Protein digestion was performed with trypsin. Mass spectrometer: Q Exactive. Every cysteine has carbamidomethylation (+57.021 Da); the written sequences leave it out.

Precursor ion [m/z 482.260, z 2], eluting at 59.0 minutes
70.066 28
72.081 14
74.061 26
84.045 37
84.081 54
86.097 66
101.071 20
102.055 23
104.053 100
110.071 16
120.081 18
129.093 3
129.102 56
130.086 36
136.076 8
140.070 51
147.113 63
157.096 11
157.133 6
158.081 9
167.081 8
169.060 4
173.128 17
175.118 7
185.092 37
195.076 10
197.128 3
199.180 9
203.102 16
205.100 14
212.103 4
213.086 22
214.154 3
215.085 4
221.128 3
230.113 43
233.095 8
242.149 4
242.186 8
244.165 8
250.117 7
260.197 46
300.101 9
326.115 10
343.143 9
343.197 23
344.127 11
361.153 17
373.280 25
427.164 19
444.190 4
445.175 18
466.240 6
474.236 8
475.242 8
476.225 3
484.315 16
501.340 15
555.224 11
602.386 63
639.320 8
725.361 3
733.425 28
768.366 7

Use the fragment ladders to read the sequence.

Converting the precursor at m/z 482.260 (2+) to neutral mass gives 962.505 Da.

y-ion series, C-terminus onward, starting at 19.018 (water plus a proton):
y1 147.113: +128.095 = K
y2 260.197: +113.084 = L/I
y3 373.280: +113.083 = L/I
y4 501.340: +128.060 = Q
y5 602.386: +101.046 = T
y6 733.425: +131.039 = M
End of the y ladder to MH+: 230.09 = perhaps E + T (order unknown)

What the steps support is {230.09}MTQLLK; they leave the rest open. Read L as L or I.

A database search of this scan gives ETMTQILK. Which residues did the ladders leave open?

230.09 = ET (calculated 230.090)
Total: 962.511 Da calculated, 962.505 Da from the precursor.

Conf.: very likely, 90%
Assignments: Imm-M (104.053); Imm-L/I (86.097); y1 (147.113); y5 (602.386); y1-H2O (129.102); Imm-K-NH3 (84.081); y2 (260.197); int. TQ (230.113); Imm-E-H2O (84.045); y1-NH3 (130.086); y6 (733.425); Imm-T (74.061); y3 (373.280); a1 (102.055); int. TQI (343.197); b2-H2O (213.086); Imm-Q (101.071); b4-H2O (445.175); int. MTQ (361.153); y4-NH3 (484.315); a2 (203.102); y4 (501.340); int. TM-CO (205.100); b3-H2O (344.127); int. MTQ-H2O (343.143); y2-H2O (242.186); int. MTQI (474.236); int. TM (233.095); int. TM-H2O (215.085); int. QI (242.149); int. TQ-H2O (212.103); int. QI-CO (214.154)